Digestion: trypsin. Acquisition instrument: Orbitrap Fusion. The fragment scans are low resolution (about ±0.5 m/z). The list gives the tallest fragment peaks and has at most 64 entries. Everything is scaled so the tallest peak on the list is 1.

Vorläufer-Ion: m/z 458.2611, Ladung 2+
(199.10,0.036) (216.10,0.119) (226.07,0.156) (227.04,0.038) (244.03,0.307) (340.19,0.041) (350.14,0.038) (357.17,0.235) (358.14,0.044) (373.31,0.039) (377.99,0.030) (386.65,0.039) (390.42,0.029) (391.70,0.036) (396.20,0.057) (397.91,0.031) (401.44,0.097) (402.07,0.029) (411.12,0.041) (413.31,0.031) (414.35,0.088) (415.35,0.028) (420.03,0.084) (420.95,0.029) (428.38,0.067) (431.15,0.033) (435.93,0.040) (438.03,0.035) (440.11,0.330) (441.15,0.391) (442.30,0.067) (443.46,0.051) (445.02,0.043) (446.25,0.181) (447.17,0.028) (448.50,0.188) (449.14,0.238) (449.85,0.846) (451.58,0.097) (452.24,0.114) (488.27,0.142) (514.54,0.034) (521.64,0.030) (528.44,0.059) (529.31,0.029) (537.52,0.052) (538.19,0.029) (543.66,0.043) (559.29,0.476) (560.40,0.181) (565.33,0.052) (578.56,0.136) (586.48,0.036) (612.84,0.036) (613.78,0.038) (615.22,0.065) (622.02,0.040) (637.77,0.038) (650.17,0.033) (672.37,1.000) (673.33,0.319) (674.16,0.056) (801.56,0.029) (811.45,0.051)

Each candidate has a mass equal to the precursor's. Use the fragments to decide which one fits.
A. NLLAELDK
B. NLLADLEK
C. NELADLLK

C.

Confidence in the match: firm, 99%
Peak labels: 216.10 a2, 226.07 b2-H2O, 244.03 b2, 340.19 b3-NH3, 357.17 b3, 358.14 b3 13C, 373.31 y3, 401.44 y7++, 411.12 b4-NH3, 449.14 precursor-H2O++, 488.27 y4, 559.29 y5, 560.40 y5 13C, 672.37 y6, 673.33 y6 13C